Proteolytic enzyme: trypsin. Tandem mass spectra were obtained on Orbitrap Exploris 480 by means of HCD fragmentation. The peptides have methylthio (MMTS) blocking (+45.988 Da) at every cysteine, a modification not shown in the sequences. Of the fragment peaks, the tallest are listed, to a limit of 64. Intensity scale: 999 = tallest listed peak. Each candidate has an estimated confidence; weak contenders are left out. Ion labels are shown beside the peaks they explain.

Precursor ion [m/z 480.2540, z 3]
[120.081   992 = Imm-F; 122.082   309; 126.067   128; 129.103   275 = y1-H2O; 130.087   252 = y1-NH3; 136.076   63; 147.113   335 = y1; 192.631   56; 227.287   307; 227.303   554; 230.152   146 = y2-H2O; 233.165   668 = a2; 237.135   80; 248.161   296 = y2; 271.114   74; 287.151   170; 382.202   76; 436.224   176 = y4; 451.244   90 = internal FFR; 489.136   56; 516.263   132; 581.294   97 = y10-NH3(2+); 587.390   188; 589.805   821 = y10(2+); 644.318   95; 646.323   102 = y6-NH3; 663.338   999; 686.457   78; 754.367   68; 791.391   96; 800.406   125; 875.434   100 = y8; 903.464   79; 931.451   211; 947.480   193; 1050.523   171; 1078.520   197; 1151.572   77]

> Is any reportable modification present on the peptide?
No.

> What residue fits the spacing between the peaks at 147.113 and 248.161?
They sit 101.048 apart, and that matches threonine (T) (residue mass 101.048).

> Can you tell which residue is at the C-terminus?
Lysine, i.e. K.

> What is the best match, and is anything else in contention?
LFFRPDQVGMTK
Reliability: 0.99

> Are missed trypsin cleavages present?
None were missed.